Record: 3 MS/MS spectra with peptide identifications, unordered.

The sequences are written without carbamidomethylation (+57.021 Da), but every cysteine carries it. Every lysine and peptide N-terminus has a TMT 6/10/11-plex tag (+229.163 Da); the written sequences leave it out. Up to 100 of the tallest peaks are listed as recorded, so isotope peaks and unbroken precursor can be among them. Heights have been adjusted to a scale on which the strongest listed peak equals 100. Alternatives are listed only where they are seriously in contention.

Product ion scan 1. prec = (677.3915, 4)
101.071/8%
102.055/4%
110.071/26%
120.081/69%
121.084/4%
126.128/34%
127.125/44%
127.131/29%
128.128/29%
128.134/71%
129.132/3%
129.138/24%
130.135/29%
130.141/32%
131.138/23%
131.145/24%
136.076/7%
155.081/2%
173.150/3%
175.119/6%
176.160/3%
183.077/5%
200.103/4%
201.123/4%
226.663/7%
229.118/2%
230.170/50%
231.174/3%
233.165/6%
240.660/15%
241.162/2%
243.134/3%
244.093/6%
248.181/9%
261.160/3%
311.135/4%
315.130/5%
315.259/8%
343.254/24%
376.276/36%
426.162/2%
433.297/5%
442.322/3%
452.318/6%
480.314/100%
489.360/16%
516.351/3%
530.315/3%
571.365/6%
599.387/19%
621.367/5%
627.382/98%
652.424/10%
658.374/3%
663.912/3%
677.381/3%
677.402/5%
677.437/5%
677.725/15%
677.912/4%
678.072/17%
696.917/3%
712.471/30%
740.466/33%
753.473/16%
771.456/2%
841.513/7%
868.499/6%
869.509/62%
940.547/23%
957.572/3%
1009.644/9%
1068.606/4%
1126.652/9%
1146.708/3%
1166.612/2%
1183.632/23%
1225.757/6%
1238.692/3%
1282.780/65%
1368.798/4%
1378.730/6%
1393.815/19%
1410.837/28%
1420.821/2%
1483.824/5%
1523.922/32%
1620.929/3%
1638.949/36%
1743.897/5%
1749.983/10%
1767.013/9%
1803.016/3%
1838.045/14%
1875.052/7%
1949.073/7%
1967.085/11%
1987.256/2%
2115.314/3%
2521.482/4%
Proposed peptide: IHFIEAQDLQGKDTYLK (high, 99%)
Formula: C116[13C]12H203N26[15N]3O34
Intensity explained: 88%
Backbone bonds with an ion: 16 of 16
Marked peaks: imm. Q = 101.071; imm. E = 102.055; imm. H = 110.071; imm. F = 120.081; imm. F iso1 = 121.084; tag reporter = 126.128; tag reporter = 127.125; tag reporter = 127.131; tag reporter = 128.128; tag reporter = 128.134; tag reporter = 129.132; tag reporter = 129.138; tag reporter = 130.135; tag reporter = 130.141; tag reporter = 131.138; tag reporter = 131.145; imm. Y = 136.076; int(AQ) = 200.103; int(DL-CO) = 201.123; int(DL) = 229.118; intact tag = 230.170; intact tag iso1 = 231.174; int(FI-CO) = 233.165; b2²⁺ = 240.660; b2²⁺ iso1 = 241.162; int(IE) = 243.134; int(QD) = 244.093; int(FI) = 261.160; int(AQD) = 315.130; a1 = 315.259; b1 = 343.254; y1 = 376.276; a2 = 452.318; b2 = 480.314; y2 = 489.360; int(GKD) = 530.315; a3 = 599.387; b3 = 627.382; y3 = 652.424; int(QGKD) = 658.374; y8-H2O²⁺ = 696.917; a4 = 712.471; b4 = 740.466; y4 = 753.473; a5 = 841.513; y5 = 868.499; b5 = 869.509; b6 = 940.547; b7 = 1068.606; b8-NH3 = 1166.612; b8 = 1183.632; y6 = 1225.757; y7 = 1282.780; y8-NH3 = 1393.815; y8 = 1410.837; y9 = 1523.922; y10-H2O = 1620.929; y10 = 1638.949; y11-NH3 = 1749.983; y11 = 1767.013; y12 = 1838.045; y13-H2O = 1949.073; y13 = 1967.085

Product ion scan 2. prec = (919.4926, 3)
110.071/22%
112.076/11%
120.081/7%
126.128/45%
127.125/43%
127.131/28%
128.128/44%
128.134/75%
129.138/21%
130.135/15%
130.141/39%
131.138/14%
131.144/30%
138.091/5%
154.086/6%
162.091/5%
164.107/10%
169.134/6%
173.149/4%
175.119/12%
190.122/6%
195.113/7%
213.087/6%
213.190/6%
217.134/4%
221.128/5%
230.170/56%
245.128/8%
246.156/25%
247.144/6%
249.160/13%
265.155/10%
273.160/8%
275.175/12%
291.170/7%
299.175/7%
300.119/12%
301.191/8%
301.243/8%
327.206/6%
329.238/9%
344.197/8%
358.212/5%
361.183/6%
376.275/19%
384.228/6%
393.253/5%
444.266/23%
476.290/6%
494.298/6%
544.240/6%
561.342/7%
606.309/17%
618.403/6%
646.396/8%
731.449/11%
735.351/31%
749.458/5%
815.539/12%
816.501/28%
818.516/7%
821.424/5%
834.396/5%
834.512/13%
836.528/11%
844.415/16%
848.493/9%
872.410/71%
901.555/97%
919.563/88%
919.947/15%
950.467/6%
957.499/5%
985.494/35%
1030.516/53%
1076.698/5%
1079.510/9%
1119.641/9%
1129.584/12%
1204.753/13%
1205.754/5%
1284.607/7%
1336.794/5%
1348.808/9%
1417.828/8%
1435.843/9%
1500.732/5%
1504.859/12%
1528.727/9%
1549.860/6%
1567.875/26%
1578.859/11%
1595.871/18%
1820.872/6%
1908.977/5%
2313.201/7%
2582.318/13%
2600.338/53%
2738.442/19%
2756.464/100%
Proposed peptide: VDFTEEEINNMKTELEK (fairly high, 90%)
Formula: C112[13C]12H201N24[15N]3O40S
Intensity explained: 38%
Backbone bonds with an ion: 9 of 16
Marked peaks: imm. F = 120.081; tag reporter = 126.128; tag reporter = 127.125; tag reporter = 127.131; tag reporter = 128.128; tag reporter = 128.134; tag reporter = 129.138; tag reporter = 130.135; tag reporter = 130.141; tag reporter = 131.138; tag reporter = 131.144; intact tag = 230.170; y3-NH3²⁺ = 301.191; a1 = 301.243; b1 = 329.238; y1 = 376.275; b2 = 444.266; y3 = 618.403; b5 = 821.424; y5 = 848.493; b6 = 950.467; b7 = 1079.510; y7 = 1336.794; b12 = 1908.977; y15 = 2313.201; precursor = 2756.464

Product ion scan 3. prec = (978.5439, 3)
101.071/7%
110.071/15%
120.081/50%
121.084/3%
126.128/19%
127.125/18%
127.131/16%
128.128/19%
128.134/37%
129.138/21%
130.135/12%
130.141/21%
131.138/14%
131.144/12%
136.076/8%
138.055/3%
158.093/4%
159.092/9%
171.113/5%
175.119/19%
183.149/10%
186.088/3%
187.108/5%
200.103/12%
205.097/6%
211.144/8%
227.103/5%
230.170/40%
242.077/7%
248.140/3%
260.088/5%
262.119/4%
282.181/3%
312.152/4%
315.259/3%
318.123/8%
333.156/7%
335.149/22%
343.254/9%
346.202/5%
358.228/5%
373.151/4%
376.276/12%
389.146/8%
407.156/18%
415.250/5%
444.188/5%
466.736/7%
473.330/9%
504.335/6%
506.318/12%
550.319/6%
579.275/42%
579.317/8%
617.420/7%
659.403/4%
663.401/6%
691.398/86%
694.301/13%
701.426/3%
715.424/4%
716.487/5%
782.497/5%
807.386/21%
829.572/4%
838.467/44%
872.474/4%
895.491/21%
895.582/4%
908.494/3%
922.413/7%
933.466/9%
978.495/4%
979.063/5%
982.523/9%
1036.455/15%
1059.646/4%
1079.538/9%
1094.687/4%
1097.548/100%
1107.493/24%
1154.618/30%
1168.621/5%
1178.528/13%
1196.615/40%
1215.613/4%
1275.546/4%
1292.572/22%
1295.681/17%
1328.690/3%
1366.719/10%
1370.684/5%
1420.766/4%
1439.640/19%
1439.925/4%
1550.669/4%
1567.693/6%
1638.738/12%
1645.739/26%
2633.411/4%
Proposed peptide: LYPPGDVDEIPEWVHQLVIQK (fairly high, 90%)
Formula: C132[13C]8H215N29[15N]2O37
Intensity explained: 27%
Backbone bonds with an ion: 11 of 20
Marked peaks: imm. Q = 101.071; imm. H = 110.071; tag reporter = 126.128; tag reporter = 127.125; tag reporter = 127.131; tag reporter = 128.128; tag reporter = 128.134; tag reporter = 129.138; tag reporter = 130.135; tag reporter = 130.141; tag reporter = 131.138; tag reporter = 131.144; imm. Y = 136.076; imm. W = 159.092; intact tag = 230.170; a1 = 315.259; b1 = 343.254; y1 = 376.276; y2 = 504.335; b2 = 506.318; y3 = 617.420; y4 = 716.487; y5 = 829.572; b6 = 872.474; y7 = 1094.687; b9 = 1215.613; b10 = 1328.690

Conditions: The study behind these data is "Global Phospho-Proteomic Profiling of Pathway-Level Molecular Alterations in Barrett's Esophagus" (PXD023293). This one is from Homo sapiens. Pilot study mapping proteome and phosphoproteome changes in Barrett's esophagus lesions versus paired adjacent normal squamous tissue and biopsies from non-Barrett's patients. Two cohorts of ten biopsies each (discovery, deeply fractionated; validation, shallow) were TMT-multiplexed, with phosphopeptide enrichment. The digesting enzyme was trypsin. The instrument was Q Exactive HF-X. Note that fragments of known charge are reported as if singly charged.